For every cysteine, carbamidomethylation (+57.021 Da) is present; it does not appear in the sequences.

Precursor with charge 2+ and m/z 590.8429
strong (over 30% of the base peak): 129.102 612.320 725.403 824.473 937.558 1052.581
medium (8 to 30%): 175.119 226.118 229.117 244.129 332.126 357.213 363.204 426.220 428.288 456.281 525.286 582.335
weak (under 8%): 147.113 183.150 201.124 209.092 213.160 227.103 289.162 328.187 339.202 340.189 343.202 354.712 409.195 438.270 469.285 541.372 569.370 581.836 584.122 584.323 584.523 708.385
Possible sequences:
1. KDLVLSVHNR (0.99)
Monoisotopic mass: 1179.6724 Da
Precursor error: -1.0 ppm
Intensity explained: 84%
Neutral mass: 1179.671 Da
Assignments: 175.119 [y1], 201.124 [internal-LS], 213.160 [internal-LV], 226.118 [b2-H2O], 227.103 [b2-NH3], 229.117 [internal-DL], 244.129 [b2], 289.162 [y2], 328.187 [internal-DLV], 339.202 [b3-H2O], 340.189 [b3-NH3], 357.213 [b3], 363.204 [y6++], 409.195 [y3-NH3], 426.220 [y3], 428.288 [a4], 438.270 [b4-H2O], 456.281 [b4], 469.285 [y8++], 525.286 [y4], 541.372 [a5], 569.370 [b5], 581.836 [prec-H2O++], 582.335 [prec-NH3++], 612.320 [y5], 708.385 [y6-NH3], 725.403 [y6], 824.473 [y7], 937.558 [y8], 1052.581 [y9]

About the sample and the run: The sample was sourced from Homo sapiens. The fragments were produced by HCD.